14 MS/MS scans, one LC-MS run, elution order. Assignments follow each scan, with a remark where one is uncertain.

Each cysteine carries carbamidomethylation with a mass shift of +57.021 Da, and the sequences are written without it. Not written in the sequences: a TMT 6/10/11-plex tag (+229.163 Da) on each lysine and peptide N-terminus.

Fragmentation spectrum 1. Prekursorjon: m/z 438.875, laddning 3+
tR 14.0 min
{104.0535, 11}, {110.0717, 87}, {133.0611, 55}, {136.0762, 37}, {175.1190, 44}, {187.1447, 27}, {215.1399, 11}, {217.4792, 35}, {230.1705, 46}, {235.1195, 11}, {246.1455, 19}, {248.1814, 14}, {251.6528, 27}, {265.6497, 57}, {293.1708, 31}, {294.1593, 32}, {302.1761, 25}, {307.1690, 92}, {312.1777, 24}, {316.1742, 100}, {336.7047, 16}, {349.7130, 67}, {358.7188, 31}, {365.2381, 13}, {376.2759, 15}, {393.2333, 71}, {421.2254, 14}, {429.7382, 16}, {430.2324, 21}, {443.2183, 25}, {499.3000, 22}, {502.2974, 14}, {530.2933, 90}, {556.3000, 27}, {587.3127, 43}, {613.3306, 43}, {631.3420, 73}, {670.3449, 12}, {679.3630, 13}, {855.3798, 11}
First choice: YYNSDMHR
P(correct): 0.99
Next best: none in contention
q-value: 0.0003 | Neutral mass: 1313.603 Da
Peaks accounted for:
110.0717: imm. H
393.2333: b1+
230.1705: tag ion
175.1190: y1+
136.0762: imm. Y
556.3000: b2+
443.2183: y3+
312.1777: y2+
365.2381: a1+
670.3449: b3+
104.0535: imm. M
855.3798: b5-NH3+

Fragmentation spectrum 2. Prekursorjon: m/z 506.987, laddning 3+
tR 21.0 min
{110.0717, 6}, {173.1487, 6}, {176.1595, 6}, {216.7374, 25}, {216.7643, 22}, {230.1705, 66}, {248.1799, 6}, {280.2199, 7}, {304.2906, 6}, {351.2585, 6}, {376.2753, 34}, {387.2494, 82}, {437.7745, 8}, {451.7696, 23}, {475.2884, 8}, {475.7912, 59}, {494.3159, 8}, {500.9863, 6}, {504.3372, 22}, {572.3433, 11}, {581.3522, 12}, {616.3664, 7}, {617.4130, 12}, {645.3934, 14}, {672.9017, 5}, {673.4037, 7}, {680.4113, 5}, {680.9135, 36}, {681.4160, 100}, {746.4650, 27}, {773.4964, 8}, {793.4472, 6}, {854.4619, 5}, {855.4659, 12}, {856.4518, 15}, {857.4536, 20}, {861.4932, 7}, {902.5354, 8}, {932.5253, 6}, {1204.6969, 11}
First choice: KADELQK
P(correct): 0.99
Next best: none in contention
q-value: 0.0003 | Protein: Nucleobindin-2 (Nucb2, Q9JI85) | Neutral mass: 1517.939 Da
Peaks accounted for:
387.2494: b3++
230.1705: tag ion
376.2753: y1+
746.4650: y4+
451.7696: b4++
504.3372: y2+
617.4130: y3+
572.3433: b6++
773.4964: b3+
902.5354: b4+
861.4932: y5+
932.5253: y6+
500.9863: precursor-H2O+++

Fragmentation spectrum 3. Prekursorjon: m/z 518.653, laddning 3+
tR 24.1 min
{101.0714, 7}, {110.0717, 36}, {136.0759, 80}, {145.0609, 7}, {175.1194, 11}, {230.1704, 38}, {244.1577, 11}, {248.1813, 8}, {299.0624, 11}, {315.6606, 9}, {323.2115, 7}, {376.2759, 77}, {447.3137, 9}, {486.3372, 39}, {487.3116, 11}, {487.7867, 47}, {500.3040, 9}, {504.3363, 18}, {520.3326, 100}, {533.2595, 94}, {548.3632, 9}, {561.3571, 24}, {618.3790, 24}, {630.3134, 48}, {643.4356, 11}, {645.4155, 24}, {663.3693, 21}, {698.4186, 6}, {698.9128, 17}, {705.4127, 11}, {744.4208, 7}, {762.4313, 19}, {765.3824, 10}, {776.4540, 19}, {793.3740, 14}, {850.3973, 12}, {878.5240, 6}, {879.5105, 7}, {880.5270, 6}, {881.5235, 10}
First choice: GEERPLPAVK
P(correct): 0.60
Next best: none in contention
Neutral mass: 1552.937 Da
Peaks accounted for:
376.2759: y1+
230.1704: tag ion
561.3571: y8-NH3++
643.4356: y4+

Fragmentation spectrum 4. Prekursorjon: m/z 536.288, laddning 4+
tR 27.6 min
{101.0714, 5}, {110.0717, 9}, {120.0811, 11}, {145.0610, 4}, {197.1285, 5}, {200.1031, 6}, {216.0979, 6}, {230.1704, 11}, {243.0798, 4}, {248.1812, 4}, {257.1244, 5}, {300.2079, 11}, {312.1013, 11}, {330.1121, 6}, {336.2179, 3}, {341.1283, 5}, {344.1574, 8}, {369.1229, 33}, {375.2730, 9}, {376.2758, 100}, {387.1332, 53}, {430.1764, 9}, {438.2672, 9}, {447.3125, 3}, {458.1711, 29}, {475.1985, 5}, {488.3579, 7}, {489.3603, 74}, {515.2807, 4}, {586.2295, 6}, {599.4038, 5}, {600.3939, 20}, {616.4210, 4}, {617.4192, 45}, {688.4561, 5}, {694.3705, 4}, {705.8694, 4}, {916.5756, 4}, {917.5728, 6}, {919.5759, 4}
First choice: AHFFSDKDECAK
P(correct): 0.90
Next best: none in contention
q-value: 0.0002 | Protein: Metalloendopeptidase (Tll2, F1M280) | Neutral mass: 2141.123 Da
Peaks accounted for:
376.2758: y1+
120.0811: imm. F
230.1704: tag ion
110.0717: imm. H
438.2672: b2+
705.8694: y8++
447.3125: y2+

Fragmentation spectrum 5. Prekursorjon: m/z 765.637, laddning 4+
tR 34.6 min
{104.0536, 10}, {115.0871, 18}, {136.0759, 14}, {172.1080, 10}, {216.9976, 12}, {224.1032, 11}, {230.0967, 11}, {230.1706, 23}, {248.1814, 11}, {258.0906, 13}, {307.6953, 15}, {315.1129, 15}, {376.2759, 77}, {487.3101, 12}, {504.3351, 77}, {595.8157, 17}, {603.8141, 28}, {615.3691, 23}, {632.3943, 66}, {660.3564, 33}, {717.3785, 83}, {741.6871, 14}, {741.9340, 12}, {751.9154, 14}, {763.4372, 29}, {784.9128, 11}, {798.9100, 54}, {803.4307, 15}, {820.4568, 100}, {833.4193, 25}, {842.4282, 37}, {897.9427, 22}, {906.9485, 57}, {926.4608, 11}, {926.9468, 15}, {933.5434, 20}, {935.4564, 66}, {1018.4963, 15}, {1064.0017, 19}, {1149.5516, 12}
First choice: KEDSCQLNYSEGPCLGMQQK
P(correct): 0.99
Next best: none in contention
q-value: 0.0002 | Protein: Protein AMBP (Ambp, Q64240) | Neutral mass: 3058.519 Da
Peaks accounted for:
820.4568: y5+
717.3785: b8++
376.2759: y1+
504.3351: y2+
632.3943: y3+
935.4564: b12++
906.9485: b11++
798.9100: b9++
842.4282: b10++
660.3564: b7++
763.4372: y4+
603.8141: b6++
833.4193: b10-H2O++
615.3691: y3-NH3+
230.1706: tag ion
897.9427: b11-H2O++
933.5434: y6+
1064.0017: b14++
595.8157: y8++
803.4307: y5-NH3+
315.1129: internal GPC
926.9468: b12-NH3++
136.0759: imm. Y
258.0906: internal PC
487.3101: y2-NH3+
926.4608: b12-H2O++
230.0967: internal PC-CO
104.0536: imm. M

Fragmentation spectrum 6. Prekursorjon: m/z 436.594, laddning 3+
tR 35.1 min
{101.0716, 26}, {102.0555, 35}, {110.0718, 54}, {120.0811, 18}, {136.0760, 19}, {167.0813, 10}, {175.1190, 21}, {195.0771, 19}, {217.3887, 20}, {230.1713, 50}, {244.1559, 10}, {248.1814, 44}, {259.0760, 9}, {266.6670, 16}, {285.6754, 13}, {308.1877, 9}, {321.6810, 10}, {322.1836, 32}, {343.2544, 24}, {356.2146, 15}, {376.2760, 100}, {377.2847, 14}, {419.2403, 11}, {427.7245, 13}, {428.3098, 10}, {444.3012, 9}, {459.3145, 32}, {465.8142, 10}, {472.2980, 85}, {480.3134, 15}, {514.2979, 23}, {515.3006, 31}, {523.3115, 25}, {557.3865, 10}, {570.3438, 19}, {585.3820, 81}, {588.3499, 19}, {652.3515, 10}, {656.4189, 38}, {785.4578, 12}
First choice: LELAEM[Oxidation]K
P(correct): 0.99
Next best: none in contention
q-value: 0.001 | Protein: RCG31143 (Mycbp, A6IS38) | Neutral mass: 1306.760 Da
Peaks accounted for:
376.2760: y1+
472.2980: b2+
585.3820: b3+
230.1713: tag ion
656.4189: b4+
102.0555: imm. E
459.3145: y2-CH4SO+
523.3115: y2+
343.2544: b1+
785.4578: b5+
557.3865: a3+
652.3515: y3+
444.3012: a2+

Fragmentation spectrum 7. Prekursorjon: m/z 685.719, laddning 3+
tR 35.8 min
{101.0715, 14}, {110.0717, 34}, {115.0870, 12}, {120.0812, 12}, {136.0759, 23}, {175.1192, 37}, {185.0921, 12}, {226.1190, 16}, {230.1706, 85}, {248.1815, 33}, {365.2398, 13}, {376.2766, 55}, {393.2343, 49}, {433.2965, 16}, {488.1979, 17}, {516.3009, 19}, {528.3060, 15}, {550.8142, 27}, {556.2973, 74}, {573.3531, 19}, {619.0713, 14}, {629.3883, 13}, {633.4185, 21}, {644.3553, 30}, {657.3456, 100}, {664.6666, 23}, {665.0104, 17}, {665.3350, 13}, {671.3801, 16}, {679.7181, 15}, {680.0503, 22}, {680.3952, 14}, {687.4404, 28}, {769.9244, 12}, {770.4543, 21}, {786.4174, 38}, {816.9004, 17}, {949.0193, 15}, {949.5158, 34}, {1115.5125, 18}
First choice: TELLPGDRENLAIQTR
P(correct): 0.90
Next best: none in contention
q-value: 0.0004 | Protein: Insulin-like growth factor binding protein 7 (Igfbp7, F1M9B2) | Neutral mass: 2054.135 Da
Peaks accounted for:
230.1706: tag ion
175.1192: y1+
550.8142: y9++
680.0503: precursor-NH3+++
573.3531: b3+
679.7181: precursor-H2O+++
101.0715: imm. Q
769.9244: b12++

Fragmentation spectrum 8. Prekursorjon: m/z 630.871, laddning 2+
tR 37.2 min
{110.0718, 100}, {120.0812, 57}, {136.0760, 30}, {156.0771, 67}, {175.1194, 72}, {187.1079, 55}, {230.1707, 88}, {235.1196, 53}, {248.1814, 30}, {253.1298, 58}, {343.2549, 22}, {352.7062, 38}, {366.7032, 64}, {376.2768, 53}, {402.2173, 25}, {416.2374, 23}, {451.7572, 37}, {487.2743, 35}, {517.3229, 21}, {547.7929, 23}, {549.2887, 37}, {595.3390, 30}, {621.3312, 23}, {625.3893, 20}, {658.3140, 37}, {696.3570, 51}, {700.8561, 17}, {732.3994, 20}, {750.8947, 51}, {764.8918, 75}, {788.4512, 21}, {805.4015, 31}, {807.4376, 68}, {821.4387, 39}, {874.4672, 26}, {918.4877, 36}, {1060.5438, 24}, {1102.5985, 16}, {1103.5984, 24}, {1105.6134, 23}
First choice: LSSLEDVLR
P(correct): 0.50
Next best: LMTGAGNVLR - 0.20
Another sequence also explains some of the peaks.
Neutral mass: 1259.727 Da
Peaks accounted for for the first candidate:
230.1707: tag ion
175.1194: y1+
918.4877: y8+
874.4672: b6+
416.2374: y7++
343.2549: b1+
517.3229: b3+
Another precursor seems to contribute: HLDHVAALFPGDVDR, charge 3, m/z 631.01; its peaks: b3+ 595.3390, y6+ 658.3140, b4+ 732.3994, y10+ 1060.5438

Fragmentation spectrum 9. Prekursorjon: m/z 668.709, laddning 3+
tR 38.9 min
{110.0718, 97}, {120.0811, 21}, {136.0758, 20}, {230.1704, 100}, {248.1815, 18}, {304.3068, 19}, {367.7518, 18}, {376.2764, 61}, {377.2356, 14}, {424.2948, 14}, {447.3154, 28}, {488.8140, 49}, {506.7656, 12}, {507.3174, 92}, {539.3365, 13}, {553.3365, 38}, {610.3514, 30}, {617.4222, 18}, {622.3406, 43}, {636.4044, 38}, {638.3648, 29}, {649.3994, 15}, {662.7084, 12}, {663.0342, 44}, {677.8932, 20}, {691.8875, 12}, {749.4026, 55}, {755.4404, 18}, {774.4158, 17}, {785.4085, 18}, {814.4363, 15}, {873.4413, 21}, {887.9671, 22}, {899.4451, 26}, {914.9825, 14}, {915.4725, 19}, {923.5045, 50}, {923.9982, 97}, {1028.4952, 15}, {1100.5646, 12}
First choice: FKLEENYDMK
P(correct): 0.99
Next best: none in contention
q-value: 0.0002 | Protein: Serpin B6 (Serpinb6a, A0ABK0LM84) | Neutral mass: 2003.105 Da
Peaks accounted for:
230.1704: tag ion
507.3174: y2+
376.2764: y1+
749.4026: b8++
488.8140: b4++
663.0342: precursor-NH3+++
622.3406: y3+
553.3365: b5++
610.3514: b6++
899.4451: y5+
120.0811: imm. F
136.0758: imm. Y
785.4085: y4+
367.7518: b2++
814.4363: y9++
1028.4952: y6+
377.2356: b1+
424.2948: b3++
691.8875: b7++
662.7084: precursor-H2O+++

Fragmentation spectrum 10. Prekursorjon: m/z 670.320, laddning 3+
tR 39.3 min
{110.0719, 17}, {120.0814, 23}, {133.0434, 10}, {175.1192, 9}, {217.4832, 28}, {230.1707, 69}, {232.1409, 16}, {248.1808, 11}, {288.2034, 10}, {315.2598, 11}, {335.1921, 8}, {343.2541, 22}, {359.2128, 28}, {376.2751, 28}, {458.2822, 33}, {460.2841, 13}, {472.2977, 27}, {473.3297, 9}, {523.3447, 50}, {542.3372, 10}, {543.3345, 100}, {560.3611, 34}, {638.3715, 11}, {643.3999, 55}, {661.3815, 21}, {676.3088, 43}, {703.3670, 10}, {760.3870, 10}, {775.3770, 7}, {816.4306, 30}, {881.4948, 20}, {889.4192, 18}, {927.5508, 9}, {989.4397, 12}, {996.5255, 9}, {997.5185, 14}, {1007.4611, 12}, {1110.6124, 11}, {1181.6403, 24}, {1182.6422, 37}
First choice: EALCGCSINVPTMDGR
P(correct): 0.98
Next best: none in contention
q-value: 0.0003 | Protein: DnaJ (Hsp40) homolog, subfamily B, member 4 (Dnajb4, A0A9K3Y755) | Neutral mass: 2007.938 Da
Peaks accounted for:
543.3345: b3+
230.1707: tag ion
676.3088: y6+
359.2128: b1+
889.4192: y8+
232.1409: y2+
989.4397: b7-H2O+
760.3870: b5+
133.0434: imm. C(cam)
703.3670: b4+
175.1192: y1+
775.3770: y7+
Another precursor seems to contribute: LDGSVDFK, charge 2, m/z 669.89; its peaks: y1+ 376.2751, b2+ 458.2822, y2+ 523.3447, y3+ 638.3715, b6+ 816.4306, y6+ 881.4948, y7+ 996.5255

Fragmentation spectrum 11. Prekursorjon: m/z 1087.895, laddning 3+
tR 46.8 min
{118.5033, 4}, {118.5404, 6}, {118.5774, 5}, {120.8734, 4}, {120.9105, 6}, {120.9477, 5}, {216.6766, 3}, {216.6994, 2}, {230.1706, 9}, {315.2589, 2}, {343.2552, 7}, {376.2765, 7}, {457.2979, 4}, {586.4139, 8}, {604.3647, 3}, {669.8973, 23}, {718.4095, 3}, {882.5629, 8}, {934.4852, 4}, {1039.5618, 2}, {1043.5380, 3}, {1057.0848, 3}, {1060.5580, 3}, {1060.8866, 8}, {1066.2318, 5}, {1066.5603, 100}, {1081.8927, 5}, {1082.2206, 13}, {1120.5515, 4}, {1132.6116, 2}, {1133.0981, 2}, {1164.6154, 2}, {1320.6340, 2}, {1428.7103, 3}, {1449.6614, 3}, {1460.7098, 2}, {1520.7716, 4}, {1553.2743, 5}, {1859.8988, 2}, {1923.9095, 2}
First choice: LNFNSEGEAEELM[Oxidation]VDNWRPAQPLK
P(correct): 0.99
Next best: none in contention
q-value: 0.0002 | Protein: Carbonic anhydrase 2 (Ca2, P27139) | Neutral mass: 3260.663 Da
Peaks accounted for:
1066.5603: precursor-CH4SO+++
669.8973: y9++
1082.2206: precursor-NH3+++
230.1706: tag ion
586.4139: y3+
882.5629: y6+
376.2765: y1+
343.2552: b1+
1081.8927: precursor-H2O+++
934.4852: b6+
1120.5515: b8+
457.2979: b2+
718.4095: b4+
604.3647: b3+
1449.6614: b11+
1320.6340: b10+
315.2589: a1+
1859.8988: b15-CH4SO+

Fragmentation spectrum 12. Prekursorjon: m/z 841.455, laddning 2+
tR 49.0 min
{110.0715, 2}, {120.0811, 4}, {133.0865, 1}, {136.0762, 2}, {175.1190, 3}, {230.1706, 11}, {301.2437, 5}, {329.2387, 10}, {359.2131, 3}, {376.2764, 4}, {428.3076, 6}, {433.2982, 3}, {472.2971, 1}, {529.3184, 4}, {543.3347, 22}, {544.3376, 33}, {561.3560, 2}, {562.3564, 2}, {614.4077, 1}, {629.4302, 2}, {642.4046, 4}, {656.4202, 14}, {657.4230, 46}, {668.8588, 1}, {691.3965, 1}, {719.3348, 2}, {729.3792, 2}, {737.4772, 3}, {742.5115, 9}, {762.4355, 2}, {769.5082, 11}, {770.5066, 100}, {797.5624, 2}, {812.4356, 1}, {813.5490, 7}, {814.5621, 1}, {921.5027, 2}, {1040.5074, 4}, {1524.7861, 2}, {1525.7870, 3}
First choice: ELGIPTVEEYFR
P(correct): 0.90
Next best: none in contention
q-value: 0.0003 | Neutral mass: 1680.895 Da
Peaks accounted for:
230.1706: tag ion
120.0811: imm. F
642.4046: b4+
1040.5074: y8+
529.3184: b3+
175.1190: y1+
359.2131: b1+
136.0762: imm. Y
614.4077: a4+
472.2971: b2+

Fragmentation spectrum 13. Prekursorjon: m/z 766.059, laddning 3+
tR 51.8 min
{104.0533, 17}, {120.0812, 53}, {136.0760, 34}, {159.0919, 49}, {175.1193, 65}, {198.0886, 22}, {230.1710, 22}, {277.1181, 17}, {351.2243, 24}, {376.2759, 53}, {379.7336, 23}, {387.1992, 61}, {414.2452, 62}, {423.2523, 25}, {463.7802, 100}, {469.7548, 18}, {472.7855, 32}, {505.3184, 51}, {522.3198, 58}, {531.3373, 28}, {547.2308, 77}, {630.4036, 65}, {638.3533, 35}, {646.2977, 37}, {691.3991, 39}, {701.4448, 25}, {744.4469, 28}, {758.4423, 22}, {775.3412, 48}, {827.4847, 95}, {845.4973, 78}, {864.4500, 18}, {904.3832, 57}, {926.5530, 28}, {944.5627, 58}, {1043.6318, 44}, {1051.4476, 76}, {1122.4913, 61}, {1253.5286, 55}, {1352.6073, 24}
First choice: STLVAGSVVMAFEEVCPDR
P(correct): 0.99
Next best: none in contention
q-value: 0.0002 | Protein: AP-3 complex subunit beta (Ap3b1, A0ABK0LIE5) | Neutral mass: 2295.155 Da
Peaks accounted for:
827.4847: b7-H2O+
845.4973: b7+
547.2308: y4+
1051.4476: y8+
175.1193: y1+
630.4036: b4+
387.1992: y3+
1122.4913: y9+
944.5627: b8+
904.3832: y7+
1253.5286: y10+
120.0812: imm. F
775.3412: y6+
1043.6318: b9+
646.2977: y5+
926.5530: b8-H2O+
531.3373: b3+
701.4448: b5+
1352.6073: y11+
230.1710: tag ion
104.0533: imm. M
277.1181: internal FE

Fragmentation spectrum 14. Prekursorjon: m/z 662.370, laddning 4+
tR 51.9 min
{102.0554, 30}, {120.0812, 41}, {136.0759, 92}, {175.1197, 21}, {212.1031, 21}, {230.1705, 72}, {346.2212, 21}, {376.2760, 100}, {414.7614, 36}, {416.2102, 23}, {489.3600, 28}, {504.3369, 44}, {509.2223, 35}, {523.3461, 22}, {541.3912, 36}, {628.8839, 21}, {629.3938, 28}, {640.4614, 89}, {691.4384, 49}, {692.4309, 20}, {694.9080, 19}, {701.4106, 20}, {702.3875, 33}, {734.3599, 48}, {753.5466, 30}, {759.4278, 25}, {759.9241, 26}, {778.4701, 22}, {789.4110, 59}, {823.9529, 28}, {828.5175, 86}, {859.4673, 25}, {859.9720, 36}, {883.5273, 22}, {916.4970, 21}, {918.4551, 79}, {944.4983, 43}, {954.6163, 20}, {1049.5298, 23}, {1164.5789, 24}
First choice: EIM[Oxidation]DPLYGIAEVEIPNIQK
P(correct): 0.90
Next best: none in contention
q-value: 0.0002 | Protein: Rho GTPase-activating protein 17 (Arhgap17, Q99N37) | Neutral mass: 2645.451 Da
Peaks accounted for:
376.2760: y1+
136.0759: imm. Y
828.5175: y5+
230.1705: tag ion
734.3599: b4+
504.3369: y2+
944.4983: b6+
414.7614: y5++
102.0554: imm. E
1164.5789: b8+
916.4970: a6+
Another precursor seems to contribute: LVVVISNIESGEVLER, charge 3, m/z 662.39; its peaks: y1+ 175.1197, b3+ 541.3912, b4+ 640.4614, b5+ 753.5466, y7+ 789.4110, y8+ 918.4551, b7+ 954.6163

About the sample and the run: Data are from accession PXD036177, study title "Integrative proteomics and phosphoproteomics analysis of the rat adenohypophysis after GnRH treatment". The material is from Rattus norvegicus. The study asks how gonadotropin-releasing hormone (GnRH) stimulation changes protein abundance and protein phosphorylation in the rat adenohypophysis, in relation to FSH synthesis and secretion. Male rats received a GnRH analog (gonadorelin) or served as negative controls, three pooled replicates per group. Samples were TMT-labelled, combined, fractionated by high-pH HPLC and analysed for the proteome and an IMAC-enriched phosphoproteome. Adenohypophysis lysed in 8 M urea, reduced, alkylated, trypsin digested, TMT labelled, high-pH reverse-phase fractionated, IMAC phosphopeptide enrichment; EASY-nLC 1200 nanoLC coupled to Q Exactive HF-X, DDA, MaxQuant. Experimental condition: material: adenohypophysis; multiplexed conditions: negative control and GnRH (gonadorelin) treated. Cleavage enzyme: trypsin. The spectra were recorded with HCD fragmentation.